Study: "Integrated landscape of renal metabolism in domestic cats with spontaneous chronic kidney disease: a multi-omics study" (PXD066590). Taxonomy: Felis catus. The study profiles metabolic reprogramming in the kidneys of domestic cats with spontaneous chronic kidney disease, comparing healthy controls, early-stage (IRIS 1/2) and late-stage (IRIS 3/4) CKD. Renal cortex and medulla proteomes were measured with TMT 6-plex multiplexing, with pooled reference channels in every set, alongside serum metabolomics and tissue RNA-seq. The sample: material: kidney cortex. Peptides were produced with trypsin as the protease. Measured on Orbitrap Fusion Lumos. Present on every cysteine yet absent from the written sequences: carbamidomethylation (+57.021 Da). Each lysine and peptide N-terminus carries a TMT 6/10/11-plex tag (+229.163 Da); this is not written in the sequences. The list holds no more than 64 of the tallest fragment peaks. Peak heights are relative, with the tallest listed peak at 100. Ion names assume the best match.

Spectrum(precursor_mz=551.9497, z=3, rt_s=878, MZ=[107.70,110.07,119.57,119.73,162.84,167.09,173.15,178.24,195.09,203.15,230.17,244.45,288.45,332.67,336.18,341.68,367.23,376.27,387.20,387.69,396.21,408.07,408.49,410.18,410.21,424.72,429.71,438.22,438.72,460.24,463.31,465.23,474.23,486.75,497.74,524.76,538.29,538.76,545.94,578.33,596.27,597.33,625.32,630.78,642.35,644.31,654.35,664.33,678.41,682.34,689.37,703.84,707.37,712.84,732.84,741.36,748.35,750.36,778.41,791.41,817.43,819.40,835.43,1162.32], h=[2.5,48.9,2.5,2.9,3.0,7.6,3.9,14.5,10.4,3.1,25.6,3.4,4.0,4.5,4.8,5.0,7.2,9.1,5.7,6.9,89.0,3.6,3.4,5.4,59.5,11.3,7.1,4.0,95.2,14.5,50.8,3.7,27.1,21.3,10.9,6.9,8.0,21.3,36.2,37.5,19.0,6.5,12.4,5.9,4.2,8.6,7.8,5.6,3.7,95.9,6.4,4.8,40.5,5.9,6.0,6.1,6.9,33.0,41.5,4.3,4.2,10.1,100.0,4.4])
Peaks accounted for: 376.27 = y1 | 463.31 = y2 | 578.33 = y3 | 707.37 = y4 | 778.41 = y5 | 835.43 = y6 | 486.75 = y7++ | 644.31 = y11++ | 367.23 = b1 | 538.29 = b3 | 625.32 = b4 | 682.34 = b5 | 341.68 = b5++ | 819.40 = b6 | 410.21 = b6++ | 438.72 = b7++ | 474.23 = b8++ | 538.76 = b9++ | 596.27 = b10++ | 689.37 = y4-H2O | 817.43 = y6-H2O | 664.33 = b5-H2O | 332.67 = b5-H2O++ | 429.71 = b7-H2O++ | 465.23 = b8-H2O++ | 630.78 = b11-H2O++ | 597.33 = a4 | 654.35 = a5 | 791.41 = a6 | 545.94 = p-H2O+++ | 167.09 = int. GH-CO | 195.09 = int. GH | 110.07 = immonium H | 230.17 = whole tag
Rank 1: HGNSGHGAEDSK
Estimated confidence: almost certain, 99%
Mods: only the fixed ones | Formula: C62[13C]8H110N20[15N]2O24 | Theoretical neutral mass: 1652.8272 Da | Bond coverage: 10 of 11 | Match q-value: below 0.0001 | Measured neutral mass: 1652.827 Da | Order taken from the database: G2-N3